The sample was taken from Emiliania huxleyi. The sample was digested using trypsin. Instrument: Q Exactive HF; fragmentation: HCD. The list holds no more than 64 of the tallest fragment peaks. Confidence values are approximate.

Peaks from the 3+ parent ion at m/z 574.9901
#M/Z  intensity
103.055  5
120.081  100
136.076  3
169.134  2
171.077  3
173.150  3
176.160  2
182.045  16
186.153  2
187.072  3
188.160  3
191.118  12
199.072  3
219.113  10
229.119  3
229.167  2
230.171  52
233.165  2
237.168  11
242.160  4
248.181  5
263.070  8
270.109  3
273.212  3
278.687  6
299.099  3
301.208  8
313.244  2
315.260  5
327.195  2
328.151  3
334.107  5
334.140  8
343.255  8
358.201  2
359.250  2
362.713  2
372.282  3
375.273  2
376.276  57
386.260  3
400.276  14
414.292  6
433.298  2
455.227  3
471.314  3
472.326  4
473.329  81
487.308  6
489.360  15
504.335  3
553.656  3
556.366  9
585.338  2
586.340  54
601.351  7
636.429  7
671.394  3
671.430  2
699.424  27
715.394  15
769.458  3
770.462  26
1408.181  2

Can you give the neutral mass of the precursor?
Using (m/z − 1.00728) × 3, the mass is 1721.948 Da.

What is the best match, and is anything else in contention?
(tmt)-LAGDLAFADM(ox)PK(tmt)
Certainty: secure

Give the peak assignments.
immonium F 120.081; int. AD 187.072; int. AF-CO 191.118; int. AF 219.113; int. DL 229.119; whole tag 230.171; y2^2 237.168; int. DM(ox) 263.070; a1 315.260; int. ADM(ox) 334.107; int. FAD 334.140; b1 343.255; y1-NH3 359.250; y1 376.276; b2 414.292; b3 471.314; y2 473.329; precursor-CH4SO^3 553.656; y3-CH4SO 556.366; b4 586.340; y4-CH4SO 671.394; a5 671.430; b5 699.424; b6 770.462

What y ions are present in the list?
y1 and y2.

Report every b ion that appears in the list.
b1, b2, b3, b4, b5 and b6.